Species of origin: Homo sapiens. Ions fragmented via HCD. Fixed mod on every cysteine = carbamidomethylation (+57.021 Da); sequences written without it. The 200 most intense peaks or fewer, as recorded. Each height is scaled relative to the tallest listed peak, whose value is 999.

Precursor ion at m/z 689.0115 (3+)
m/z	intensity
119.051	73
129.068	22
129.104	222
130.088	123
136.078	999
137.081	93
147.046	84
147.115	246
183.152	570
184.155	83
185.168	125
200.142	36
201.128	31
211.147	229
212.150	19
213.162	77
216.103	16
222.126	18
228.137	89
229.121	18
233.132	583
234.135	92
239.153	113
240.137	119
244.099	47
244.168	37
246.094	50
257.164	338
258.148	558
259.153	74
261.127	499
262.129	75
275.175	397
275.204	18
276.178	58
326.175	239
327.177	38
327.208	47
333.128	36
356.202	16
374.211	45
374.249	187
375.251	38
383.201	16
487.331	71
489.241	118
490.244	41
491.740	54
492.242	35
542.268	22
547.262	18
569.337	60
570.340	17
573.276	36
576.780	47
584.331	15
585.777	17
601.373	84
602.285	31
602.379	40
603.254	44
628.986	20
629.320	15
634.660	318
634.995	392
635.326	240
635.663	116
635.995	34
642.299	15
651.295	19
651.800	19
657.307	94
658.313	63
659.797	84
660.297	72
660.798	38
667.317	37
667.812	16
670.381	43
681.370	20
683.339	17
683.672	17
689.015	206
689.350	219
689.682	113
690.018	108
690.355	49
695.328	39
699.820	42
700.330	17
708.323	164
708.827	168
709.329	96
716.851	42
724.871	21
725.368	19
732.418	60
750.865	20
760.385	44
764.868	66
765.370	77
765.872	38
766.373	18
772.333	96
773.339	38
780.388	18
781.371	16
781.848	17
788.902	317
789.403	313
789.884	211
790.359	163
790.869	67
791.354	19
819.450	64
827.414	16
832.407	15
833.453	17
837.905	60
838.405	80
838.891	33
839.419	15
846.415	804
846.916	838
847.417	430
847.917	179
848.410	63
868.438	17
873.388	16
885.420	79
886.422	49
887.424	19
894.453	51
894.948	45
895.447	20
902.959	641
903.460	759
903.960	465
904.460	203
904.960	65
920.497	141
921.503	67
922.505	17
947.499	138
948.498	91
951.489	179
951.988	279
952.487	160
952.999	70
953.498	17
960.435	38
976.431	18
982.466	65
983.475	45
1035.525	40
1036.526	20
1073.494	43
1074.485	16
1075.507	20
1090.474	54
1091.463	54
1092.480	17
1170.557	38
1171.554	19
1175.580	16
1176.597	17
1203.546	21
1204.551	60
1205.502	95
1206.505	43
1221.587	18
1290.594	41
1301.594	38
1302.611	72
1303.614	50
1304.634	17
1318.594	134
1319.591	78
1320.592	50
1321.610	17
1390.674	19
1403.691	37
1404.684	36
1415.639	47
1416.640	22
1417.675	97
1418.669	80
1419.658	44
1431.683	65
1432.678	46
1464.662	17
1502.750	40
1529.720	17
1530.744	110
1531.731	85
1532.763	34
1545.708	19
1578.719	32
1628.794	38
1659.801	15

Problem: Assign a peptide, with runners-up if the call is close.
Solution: YPLDGAARGEDTSMNLVQK (prob. 99%)

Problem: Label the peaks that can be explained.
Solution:
- 136.078: immonium Y
- 846.916: y16²⁺ iso1
- 846.415: y16²⁺
- 903.460: y17²⁺ iso1
- 902.959: y17²⁺
- 233.132: a2
- 183.152: PL-CO internal
- 258.148: y2-NH3
- 261.127: b2
- 903.960: y17²⁺ iso2
- 847.417: y16²⁺ iso2
- 275.175: y2
- 634.995: y18³⁺ iso1
- 257.164: y2-H2O
- 634.660: y18³⁺
- 788.902: y15²⁺
- 789.403: y15²⁺ iso1
- 951.988: y18²⁺ iso1
- 147.115: y1
- 635.326: y18³⁺ iso2
- 326.175: PLD internal
- 211.147: PL internal
- 129.104: y1-H2O
- 689.350: p³⁺ iso1
- 689.015: p³⁺
- 904.460: y17²⁺ iso3
- 847.917: y16²⁺ iso3
- 951.489: y18²⁺
- 952.487: y18²⁺ iso2
- 920.497: y8
- 185.168: LV-CO internal
- 130.088: y1-NH3
- 489.241: b4
- 635.663: y18³⁺ iso3
- 689.682: p³⁺ iso2
- 690.018: p³⁺ iso3
- 137.081: immonium Y iso1
- 234.135: a2 iso1
- 228.137: NL internal
- 601.373: y5
- 184.155: PL-CO internal iso1
- 838.405: y16-NH3²⁺ iso1
- 213.162: LV internal
- 262.129: b2 iso1
- 259.153: y2-NH3 iso1
- 487.331: y4
- 921.503: y8 iso1
- 819.450: y7
- 837.905: y16-NH3²⁺
- 732.418: y6
- 276.178: y2 iso1
- 894.453: y17-NH3²⁺
- 246.094: MN internal
- 327.208: NLV internal
- 374.211: b3
- 894.948: y17-NH3²⁺ iso1
- 760.385: y14²⁺
- 490.244: b4 iso1
- 602.379: y5 iso1
- 1502.750: y14-NH3
- 1035.525: y9
- 327.177: PLD internal iso1
- 667.317: b13²⁺
- 244.168: y4²⁺
- 333.128: SMN internal
- 573.276: b11²⁺
- 200.142: NL-CO internal
- 1578.719: b15
- 201.128: LD-CO internal
- 129.068: GA internal
- 724.871: y13²⁺
- 895.447: y17-NH3²⁺ iso2
- 1036.526: y9 iso1
- 212.150: PL internal iso1
- 725.368: y13²⁺ iso1
- 1221.587: y11
- 229.121: LD internal
- 780.388: y15-NH3²⁺
- 683.672: p-NH3³⁺ iso1
- 1464.662: b14
- 683.339: p-NH3³⁺
- 922.505: y8 iso2
- 827.414: b8-NH3
- 667.812: b13²⁺ iso1
- 383.201: PLDG internal
- 356.202: b3-H2O